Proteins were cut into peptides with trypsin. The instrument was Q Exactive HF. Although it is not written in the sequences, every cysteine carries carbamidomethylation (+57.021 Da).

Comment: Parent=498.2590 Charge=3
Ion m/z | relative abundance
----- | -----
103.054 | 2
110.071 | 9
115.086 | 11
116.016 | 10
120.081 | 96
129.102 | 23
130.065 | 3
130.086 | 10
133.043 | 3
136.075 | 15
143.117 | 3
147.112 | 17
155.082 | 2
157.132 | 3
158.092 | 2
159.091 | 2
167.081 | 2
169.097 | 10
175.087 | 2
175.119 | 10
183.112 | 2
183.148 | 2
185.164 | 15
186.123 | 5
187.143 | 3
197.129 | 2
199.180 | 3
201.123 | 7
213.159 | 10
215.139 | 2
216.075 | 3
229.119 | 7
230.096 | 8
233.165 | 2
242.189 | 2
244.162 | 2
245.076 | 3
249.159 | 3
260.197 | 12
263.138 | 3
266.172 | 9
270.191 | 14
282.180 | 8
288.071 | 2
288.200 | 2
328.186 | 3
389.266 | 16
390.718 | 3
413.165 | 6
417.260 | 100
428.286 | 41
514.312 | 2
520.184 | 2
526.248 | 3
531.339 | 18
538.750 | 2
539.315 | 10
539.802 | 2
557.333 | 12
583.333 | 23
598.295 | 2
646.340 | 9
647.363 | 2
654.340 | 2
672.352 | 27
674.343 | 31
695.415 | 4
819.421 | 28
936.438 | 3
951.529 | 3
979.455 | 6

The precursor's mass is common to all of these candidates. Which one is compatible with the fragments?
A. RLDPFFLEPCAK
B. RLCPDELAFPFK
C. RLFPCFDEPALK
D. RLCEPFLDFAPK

Best fit: C

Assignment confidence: confident, 99%
Matched peaks: 417.260 is b3+ | 120.081 is Imm-F | 428.286 is y4+ | 674.343 is b5+ | 819.421 is y7+ | 672.352 is y6+ | 129.102 is y1-H2O+ | 147.112 is y1+ | 389.266 is a3+ | 270.191 is b2+ | 557.333 is y5+ | 260.197 is y2+ | 169.097 is PA internal | 130.086 is y1-NH3+ | 539.315 is y5-H2O+ | 282.180 is PAL internal | 413.165 is DEPA internal | 979.455 is y8+ | 936.438 is b7+ | 133.043 is Imm-C(cam) | 245.076 is DE internal | 520.184 is PCFD internal | 514.312 is b4+ | 654.340 is y6-H2O+